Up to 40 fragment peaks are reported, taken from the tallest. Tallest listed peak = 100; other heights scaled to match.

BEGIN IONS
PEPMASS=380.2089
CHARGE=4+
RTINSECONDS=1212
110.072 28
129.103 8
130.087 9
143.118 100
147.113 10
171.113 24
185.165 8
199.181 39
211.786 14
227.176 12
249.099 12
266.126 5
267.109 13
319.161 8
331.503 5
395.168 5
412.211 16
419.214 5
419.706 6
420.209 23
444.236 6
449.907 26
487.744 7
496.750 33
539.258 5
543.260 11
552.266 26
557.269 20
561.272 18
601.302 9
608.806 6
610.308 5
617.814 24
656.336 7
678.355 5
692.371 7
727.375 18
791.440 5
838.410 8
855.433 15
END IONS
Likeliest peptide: AVLLEHQAVHTGDK
Est. probability: 0.99
Modifications: none
Formula: C66H108N20O21
Theoretical neutral mass: 1516.7998 Da
Explained intensity: 89%
Backbone bonds with an ion: 11 of 13
Protein match: Myeloid zinc finger 1 (MZF1, P28698)
Precursor neutral mass: 1516.806 Da
Residues whose order the peaks leave open: A1-V2, G12-D13
Annotated peaks:
a2	143.118
internal-LL-CO	199.181
y9²⁺	496.750
immonium H	110.072
y10-H2O²⁺	552.266
y12³⁺	449.907
b2	171.113
y11²⁺	617.814
y4	420.209
y5	557.269
y10²⁺	561.272
y7	727.375
y11³⁺	412.211
y8	855.433
internal-EH	267.109
internal-LL	227.176
internal-EH-H2O	249.099
y1	147.113
y1-NH3	130.087
y8-NH3	838.410
y3	319.161
y1-H2O	129.103
y9-H2O²⁺	487.744
y6	656.336
y8-NH3²⁺	419.706
y11-H2O²⁺	608.806
internal-HQ	266.126
y8-H2O²⁺	419.214
internal-EHQ	395.168
y9³⁺	331.503
b7	791.440
y5-H2O	539.258

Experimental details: Species: Homo sapiens. Sample details: strain: U2OS; material: cells; method: Q Exactive HF; fraction: F2. Proteins were cut into peptides with trypsin. Tandem mass spectra were obtained by HCD.